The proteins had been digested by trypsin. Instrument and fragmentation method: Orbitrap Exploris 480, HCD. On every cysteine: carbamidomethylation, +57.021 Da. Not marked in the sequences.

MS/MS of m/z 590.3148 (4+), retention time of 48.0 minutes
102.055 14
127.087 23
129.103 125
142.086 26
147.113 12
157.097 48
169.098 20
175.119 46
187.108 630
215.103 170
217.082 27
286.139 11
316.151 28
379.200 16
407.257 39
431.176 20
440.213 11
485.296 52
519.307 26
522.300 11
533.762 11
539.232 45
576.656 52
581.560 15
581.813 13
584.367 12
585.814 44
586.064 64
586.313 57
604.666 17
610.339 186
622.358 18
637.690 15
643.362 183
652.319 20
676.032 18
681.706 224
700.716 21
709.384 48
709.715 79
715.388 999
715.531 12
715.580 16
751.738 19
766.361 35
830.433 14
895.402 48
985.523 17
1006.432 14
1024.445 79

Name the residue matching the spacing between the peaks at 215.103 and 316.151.
Between the peaks lies a gap of 101.048, matching threonine (T), for which the residue mass is 101.048.

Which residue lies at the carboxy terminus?
Arginine (R).

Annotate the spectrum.
175.119 y1, 485.296 y4, 584.367 y5, 407.257 y7++, 522.300 y9++, 622.358 y11++, 519.307 y14+++, 576.656 y16+++, 610.339 y17+++, 643.362 y18+++, 681.706 y19+++, 715.388 y20+++, 215.103 b2, 316.151 b3, 431.176 b4, 187.108 a2, 585.814 precursor-H2O++++, 586.064 precursor-NH3++++, 129.103 int. GV-CO, 157.097 int. GV, 217.082 int. TD, 102.055 Imm-E, 586.313 precursor-NH3++++ isotope

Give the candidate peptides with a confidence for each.
- DVTDVTGDRGVTVTETKVPGRR [confident, 99%]